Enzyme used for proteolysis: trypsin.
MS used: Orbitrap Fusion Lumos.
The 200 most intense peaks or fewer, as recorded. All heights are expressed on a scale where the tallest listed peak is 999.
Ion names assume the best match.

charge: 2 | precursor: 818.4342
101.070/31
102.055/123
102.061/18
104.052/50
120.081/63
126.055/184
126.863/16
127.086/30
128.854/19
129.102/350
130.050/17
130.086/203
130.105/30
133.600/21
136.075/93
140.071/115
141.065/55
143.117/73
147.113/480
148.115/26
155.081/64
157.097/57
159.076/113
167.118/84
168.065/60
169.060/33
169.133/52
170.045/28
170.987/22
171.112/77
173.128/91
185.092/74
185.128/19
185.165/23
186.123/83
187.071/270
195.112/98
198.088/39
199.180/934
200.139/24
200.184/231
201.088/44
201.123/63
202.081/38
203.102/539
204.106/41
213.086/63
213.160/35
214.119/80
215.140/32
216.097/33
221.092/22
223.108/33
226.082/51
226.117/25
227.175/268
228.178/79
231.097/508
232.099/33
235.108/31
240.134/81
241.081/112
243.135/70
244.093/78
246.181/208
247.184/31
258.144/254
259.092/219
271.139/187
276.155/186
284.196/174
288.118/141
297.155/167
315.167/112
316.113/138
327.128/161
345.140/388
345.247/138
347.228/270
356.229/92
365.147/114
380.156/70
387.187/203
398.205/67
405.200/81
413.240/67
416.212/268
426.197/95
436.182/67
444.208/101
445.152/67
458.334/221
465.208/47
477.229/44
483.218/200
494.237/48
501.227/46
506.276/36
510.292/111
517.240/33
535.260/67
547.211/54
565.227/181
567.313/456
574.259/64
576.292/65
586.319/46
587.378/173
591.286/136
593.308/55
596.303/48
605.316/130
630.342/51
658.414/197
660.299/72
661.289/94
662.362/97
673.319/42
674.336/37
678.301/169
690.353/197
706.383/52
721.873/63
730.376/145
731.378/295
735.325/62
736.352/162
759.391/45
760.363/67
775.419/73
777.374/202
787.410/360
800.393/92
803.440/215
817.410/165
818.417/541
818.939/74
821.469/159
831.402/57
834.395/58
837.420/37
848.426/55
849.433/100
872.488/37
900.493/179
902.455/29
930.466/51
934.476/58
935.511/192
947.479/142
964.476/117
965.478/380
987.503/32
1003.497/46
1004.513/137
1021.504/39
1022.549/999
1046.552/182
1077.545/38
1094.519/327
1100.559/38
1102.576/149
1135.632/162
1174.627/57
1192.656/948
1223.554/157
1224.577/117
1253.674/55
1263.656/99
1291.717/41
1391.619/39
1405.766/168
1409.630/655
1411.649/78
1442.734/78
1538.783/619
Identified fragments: 147.113 y1, 246.181 y2, 345.247 y3, 458.334 y4, 587.378 y5, 658.414 y6, 821.469 y7, 935.511 y8, 1022.549 y9, 1135.632 y10, 1192.656 y11, 1291.717 y12, 1405.766 y14, 231.097 b2, 288.118 b3, 345.140 b4, 444.208 b5, 501.227 b6, 129.102 y1-H2O, 130.086 y1-NH3, 759.391 y15-NH3++, 213.086 b2-H2O, 327.128 b4-H2O, 426.197 b5-H2O, 483.218 b6-H2O, 596.303 b7-H2O, 203.102 a2, 416.212 a5, 214.119 int GGV, 226.082 int EGG-H2O, 240.134 int GIS-H2O, 244.093 int EGG, 258.144 int GIS, 271.139 int GGVG, 297.155 int ISN-H2O, 315.167 int ISN, 365.147 int SNY, 413.240 int AELV, 436.182 int SNYA, 102.055 Imm-E, 136.075 Imm-Y, 130.105 y1-H2O isotope, 148.115 y1 isotope, 204.106 a2 isotope, 232.099 b2 isotope, 247.184 y2 isotope
Sequence: TEGGVGISNYAELVVK
Probability correct: 99%
Runners-up: nothing close
Mods: none
Elemental formula: C72H118N18O25
Calculated monoisotopic mass: 1634.8516 Da
Precursor mass error: +1.4 ppm
Stretches of unproven order: T1-E2